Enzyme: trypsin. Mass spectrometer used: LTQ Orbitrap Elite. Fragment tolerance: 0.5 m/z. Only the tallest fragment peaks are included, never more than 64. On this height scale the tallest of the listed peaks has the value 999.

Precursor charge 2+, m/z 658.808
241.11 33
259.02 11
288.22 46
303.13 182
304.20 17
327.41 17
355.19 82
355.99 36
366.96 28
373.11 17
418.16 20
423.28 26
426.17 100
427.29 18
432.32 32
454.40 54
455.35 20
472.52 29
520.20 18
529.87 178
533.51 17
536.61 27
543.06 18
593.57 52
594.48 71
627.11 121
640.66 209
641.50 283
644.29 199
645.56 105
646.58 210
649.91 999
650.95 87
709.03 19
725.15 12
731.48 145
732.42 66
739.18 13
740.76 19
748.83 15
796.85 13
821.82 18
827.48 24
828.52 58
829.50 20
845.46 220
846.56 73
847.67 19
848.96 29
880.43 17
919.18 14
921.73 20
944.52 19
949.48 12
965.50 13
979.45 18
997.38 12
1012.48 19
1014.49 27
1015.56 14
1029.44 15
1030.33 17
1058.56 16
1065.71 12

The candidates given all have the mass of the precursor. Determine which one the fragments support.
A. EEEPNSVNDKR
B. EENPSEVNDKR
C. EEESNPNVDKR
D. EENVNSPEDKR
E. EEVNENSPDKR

EENVNSPEDKR, listed as D. A count of matched b and y ions gives 7 for A, 11 for B, 7 for C, 14 for D and 10 for E.

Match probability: 99%
Peaks accounted for: 241.11 = b_2-H2O | 303.13 = y_2 | 355.19 = b_3-H2O | 423.28 = y_7++ | 454.40 = b_4-H2O | 529.87 = y_9++ | 594.48 = y_10++ | 644.29 = y_5 | 649.91 = prec-H2O++ | 731.48 = y_6 | 732.42 = y_6 M+1 | 827.48 = y_7-H2O | 828.52 = y_7-NH3 | 829.50 = y_7-NH3 M+1 | 845.46 = y_7 | 846.56 = y_7 M+1 | 1014.49 = b_9 | 1015.56 = b_9 M+1